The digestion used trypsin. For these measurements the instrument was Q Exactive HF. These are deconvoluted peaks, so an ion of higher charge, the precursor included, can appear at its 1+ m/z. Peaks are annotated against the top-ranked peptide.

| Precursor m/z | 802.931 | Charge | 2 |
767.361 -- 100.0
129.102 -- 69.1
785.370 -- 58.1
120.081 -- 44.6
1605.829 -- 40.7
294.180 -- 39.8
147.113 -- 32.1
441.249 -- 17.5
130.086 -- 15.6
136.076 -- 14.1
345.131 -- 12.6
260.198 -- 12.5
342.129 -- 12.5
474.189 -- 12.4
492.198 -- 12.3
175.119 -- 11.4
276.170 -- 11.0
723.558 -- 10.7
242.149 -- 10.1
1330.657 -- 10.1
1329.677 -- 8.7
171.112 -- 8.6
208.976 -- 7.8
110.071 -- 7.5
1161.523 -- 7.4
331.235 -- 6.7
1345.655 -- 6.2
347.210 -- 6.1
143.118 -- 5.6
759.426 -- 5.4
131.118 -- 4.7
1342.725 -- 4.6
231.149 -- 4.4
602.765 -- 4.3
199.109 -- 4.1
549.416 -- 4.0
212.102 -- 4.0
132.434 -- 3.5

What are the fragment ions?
[(147.11, "y1"), (260.20, "y2"), (331.24, "y3"), (759.43, "y7"), (1329.68, "y12"), (276.17, "b2"), (347.21, "b3"), (1161.52, "b10"), (1345.66, "b12"), (129.10, "y1-H2O"), (130.09, "y1-NH3"), (120.08, "F immonium")]

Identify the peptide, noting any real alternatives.
  KFAEEQLAEDLALK (99%)

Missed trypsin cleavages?
1, C-terminal to K1.

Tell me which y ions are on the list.
y1, y2, y3, y7 and y12.

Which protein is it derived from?
V-type proton ATPase subunit D (LOC100824871, I1J2G8), residues 233 to 246.

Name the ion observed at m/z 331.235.
m/z 331.235 is identified as y3, representing the last 3 residues (ALK), charge 1+.